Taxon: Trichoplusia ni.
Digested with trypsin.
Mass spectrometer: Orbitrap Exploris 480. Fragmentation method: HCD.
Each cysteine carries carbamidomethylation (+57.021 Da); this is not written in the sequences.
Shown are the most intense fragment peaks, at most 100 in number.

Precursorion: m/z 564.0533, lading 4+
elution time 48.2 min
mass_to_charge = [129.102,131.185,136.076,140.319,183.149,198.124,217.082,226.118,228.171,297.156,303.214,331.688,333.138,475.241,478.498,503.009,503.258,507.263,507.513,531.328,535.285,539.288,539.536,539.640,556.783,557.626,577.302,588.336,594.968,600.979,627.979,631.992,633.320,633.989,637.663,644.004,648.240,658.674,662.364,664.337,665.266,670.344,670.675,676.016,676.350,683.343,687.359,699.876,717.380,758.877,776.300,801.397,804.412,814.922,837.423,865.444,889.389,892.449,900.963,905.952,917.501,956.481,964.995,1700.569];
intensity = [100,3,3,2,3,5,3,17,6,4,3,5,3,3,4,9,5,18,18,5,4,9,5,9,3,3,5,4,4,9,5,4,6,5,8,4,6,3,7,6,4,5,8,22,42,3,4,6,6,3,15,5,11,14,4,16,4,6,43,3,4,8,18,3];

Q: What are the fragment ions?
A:
ion	m/z
y2	303.214
y4	531.328
y5	662.364
y5(2+)	331.688
y11(2+)	699.876
y13(2+)	814.922
y14(2+)	865.444
y14(3+)	577.302
y15(2+)	900.963
y15(3+)	600.979
y16(2+)	964.995
y17(3+)	676.016
y17(4+)	507.263
y18(4+)	539.288
b2	228.171
y1-18	129.102
y15-17(2+)	892.449
y16-17(2+)	956.481
int PQA	297.156
y17(4+) 13C	507.513
y18(4+) 13C	539.536
y17(3+) 13C	676.350

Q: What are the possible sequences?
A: VKPQATTEQLRMAHMIDRK
Confidence in the match: 0.99